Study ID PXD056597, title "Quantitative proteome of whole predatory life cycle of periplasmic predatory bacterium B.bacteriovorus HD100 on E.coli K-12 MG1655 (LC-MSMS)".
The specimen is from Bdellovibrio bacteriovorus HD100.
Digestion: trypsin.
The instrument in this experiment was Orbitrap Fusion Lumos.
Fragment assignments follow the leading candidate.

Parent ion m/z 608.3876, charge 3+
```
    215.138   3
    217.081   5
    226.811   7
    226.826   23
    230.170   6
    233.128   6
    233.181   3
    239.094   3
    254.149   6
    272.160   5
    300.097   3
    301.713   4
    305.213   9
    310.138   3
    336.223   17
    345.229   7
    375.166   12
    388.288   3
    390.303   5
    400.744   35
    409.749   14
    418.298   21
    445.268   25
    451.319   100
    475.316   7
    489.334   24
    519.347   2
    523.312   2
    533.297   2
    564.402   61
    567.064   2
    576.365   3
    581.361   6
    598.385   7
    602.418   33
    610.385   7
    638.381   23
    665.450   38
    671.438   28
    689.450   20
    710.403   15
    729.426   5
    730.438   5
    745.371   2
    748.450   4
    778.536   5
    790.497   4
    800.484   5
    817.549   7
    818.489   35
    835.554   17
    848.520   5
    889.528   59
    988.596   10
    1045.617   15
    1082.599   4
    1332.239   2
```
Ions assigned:
215.138 → internal-LT
217.081 → internal-SE
254.149 → internal-ALS-H2O
272.160 → internal-ALS
305.213 → whole tag
390.303 → a1
418.298 → b1
451.319 → y1
489.334 → b2
564.402 → y2
602.418 → b3
665.450 → y3
671.438 → b4-H2O
689.450 → b4
778.536 → y4
790.497 → a5
800.484 → b5-H2O
817.549 → y5-H2O
818.489 → b5
835.554 → y5
889.528 → b6
988.596 → b7
1045.617 → b8
Peptide matches:
  [TMTpro]-LALSEAVGLTLK[TMTpro] (prob. 99%)
Modified residues: a TMTpro tag on the N-terminus and a TMTpro tag on K12 | Calculated mass: 1822.1425 Da | Error: -0.8 ppm | Intensity explained: 65% | Bonds covered: 11 of 11 | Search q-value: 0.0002 | Protein match: Arginine--tRNA ligase (argS, Q6MLI2) | Organism: Bdellovibrio bacteriovorus